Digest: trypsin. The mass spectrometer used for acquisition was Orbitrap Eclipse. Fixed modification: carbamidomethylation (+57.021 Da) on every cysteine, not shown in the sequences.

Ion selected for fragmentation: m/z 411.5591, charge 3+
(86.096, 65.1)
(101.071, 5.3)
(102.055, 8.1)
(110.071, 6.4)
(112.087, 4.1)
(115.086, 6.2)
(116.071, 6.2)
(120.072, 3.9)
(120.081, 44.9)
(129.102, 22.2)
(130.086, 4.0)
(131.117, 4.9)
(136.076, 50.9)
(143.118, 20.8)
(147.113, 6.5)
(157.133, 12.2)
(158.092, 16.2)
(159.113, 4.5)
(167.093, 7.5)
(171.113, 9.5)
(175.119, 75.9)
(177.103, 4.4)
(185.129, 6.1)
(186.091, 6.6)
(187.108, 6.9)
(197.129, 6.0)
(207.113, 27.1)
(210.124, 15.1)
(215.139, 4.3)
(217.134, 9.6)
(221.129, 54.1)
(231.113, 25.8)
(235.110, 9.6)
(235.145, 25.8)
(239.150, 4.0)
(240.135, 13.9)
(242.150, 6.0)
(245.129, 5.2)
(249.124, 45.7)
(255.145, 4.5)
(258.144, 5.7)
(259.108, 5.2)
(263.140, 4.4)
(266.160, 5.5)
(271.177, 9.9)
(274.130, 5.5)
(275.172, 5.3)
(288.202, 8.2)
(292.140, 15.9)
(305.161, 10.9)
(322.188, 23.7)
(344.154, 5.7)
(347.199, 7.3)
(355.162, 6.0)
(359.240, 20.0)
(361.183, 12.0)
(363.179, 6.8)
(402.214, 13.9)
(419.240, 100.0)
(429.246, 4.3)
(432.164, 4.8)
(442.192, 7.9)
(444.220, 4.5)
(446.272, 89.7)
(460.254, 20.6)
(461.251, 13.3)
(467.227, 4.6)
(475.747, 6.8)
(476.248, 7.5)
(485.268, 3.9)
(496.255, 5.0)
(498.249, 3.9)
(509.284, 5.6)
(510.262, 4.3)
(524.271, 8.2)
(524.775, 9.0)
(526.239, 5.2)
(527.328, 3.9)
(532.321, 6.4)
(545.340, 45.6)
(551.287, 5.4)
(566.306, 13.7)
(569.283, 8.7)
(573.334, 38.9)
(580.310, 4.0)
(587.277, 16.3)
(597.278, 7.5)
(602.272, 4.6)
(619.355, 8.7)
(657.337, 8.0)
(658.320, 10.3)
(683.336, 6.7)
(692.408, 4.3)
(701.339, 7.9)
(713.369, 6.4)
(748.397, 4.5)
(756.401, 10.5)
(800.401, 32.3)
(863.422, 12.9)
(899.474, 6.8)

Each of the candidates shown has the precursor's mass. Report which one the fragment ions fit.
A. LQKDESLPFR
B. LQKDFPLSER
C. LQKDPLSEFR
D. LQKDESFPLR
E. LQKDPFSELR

A, namely LQKDESLPFR.

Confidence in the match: 0.99
Peaks accounted for: [(86.10, "Imm-L/I"), (101.07, "Imm-Q"), (102.06, "Imm-E"), (112.09, "Imm-R-NH3"), (120.08, "Imm-F"), (158.09, "y1-NH3"), (175.12, "y1"), (210.12, "y3++"), (242.15, "b2"), (305.16, "y2-NH3"), (322.19, "y2"), (402.21, "y3-NH3"), (419.24, "y3"), (485.27, "b4"), (496.26, "y8++"), (532.32, "y4"), (551.29, "y9-H2O++"), (597.28, "b5-NH3"), (619.36, "y5"), (683.34, "b6-H2O"), (701.34, "b6"), (748.40, "y6"), (863.42, "y7")]